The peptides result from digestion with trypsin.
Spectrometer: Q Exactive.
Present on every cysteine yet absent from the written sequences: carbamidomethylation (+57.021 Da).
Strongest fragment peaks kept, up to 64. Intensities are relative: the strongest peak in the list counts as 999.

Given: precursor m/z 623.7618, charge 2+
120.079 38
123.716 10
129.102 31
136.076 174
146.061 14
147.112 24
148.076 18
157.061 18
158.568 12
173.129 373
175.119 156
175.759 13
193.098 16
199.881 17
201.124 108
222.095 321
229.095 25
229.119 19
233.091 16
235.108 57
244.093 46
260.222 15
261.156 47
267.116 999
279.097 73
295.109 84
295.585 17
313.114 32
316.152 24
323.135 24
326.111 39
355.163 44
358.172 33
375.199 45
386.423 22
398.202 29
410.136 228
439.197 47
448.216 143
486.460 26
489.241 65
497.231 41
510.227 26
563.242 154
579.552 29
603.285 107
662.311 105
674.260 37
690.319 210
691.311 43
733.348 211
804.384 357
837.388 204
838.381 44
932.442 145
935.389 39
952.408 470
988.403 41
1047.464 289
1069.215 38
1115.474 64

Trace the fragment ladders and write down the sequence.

The precursor has m/z 623.7618 and charge 2+, which gives a neutral mass of 1245.509 Da.

The y ladder begins at 19.018 (water plus a proton) and is read from the C-terminus:
y1 147.112: +128.094 = K
y2 261.156: +114.044 = N
y3 375.199: +114.043 = N
y4 489.241: +114.042 = N
y5 603.285: +114.044 = N
y6 690.319: +87.034 = S
y7 837.388: +147.069 = F
y8 952.408: +115.020 = D
y9 1115.474: +163.066 = Y
The last y ion falls 131.04 short of MH+, which corresponds to M

b series (read from the N-terminus; start 1.007, a proton):
b2 295.109: +294.102 = possibly F + M(+15.99), or M + Y
b3 410.136: +115.027 = D

It matches MYDFSNNNNK, which is 1245.508 Da by calculation.

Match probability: 99%
Peak annotations: F immonium 120.08 | y1-H2O 129.10 | Y immonium 136.08 | y1 147.11 | int NN 229.10 | int FS 235.11 | y2 261.16 | a2 267.12 | int YD 279.10 | b2 295.11 | y3-NH3 358.17 | y3 375.20 | b3 410.14 | y4 489.24 | y5 603.29 | y6 690.32 | y7 837.39 | y8-NH3 935.39 | y8 952.41 | y9 1115.47
Probable second peptide in the scan: SLDGAAAVDSADR, 2+, precursor 624.30. Ions: y1 175.12 | b2 201.12 | b3 316.15 | y4 448.22 | y5 563.24 | y6 662.31 | y7 733.35 | y8 804.38 | y10 932.44 | y11 1047.46